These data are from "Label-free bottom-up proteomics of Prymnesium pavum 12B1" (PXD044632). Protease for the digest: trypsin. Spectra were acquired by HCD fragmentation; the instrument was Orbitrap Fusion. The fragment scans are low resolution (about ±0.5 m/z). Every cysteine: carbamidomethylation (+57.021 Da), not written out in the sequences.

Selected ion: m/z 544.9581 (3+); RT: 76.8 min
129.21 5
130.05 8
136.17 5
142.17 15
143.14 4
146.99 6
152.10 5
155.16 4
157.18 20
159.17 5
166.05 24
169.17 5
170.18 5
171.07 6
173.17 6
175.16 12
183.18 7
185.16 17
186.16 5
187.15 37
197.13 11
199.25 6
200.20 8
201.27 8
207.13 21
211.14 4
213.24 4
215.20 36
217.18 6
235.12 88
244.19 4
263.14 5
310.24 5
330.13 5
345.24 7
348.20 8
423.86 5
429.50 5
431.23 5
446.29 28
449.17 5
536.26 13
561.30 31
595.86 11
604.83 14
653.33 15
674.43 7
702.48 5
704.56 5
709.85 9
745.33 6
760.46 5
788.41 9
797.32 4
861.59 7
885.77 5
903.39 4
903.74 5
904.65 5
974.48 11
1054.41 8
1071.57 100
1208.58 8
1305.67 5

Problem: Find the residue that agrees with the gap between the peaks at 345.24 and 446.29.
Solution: The interval measures 101.05 and matches threonine (T), residue mass 101.05.

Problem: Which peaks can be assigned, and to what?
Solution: 175.16 = y1 +R, 345.24 = y3 +GI, 173.17 = y3²⁺, 446.29 = y4 +T, 561.30 = y5 +D, 674.43 = y6 +L, 788.41 = y7 +N, 903.39 = y8 +D, 974.48 = y9 +A, 1071.57 = y10 +P, 536.26 = y10²⁺, 1208.58 = y11 +H, 604.83 = y11²⁺, 1305.67 = y12 +P, 653.33 = y12²⁺, 709.85 = y13²⁺ +I, 760.46 = y14²⁺ +T, 215.20 = b2 +LT, 157.18 = y1-H2O, 595.86 = y11-H2O²⁺, 197.13 = b2-H2O, 310.24 = b3-H2O, 187.15 = a2

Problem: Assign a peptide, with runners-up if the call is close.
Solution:
  LTIPHPADNLDTGIR [confident]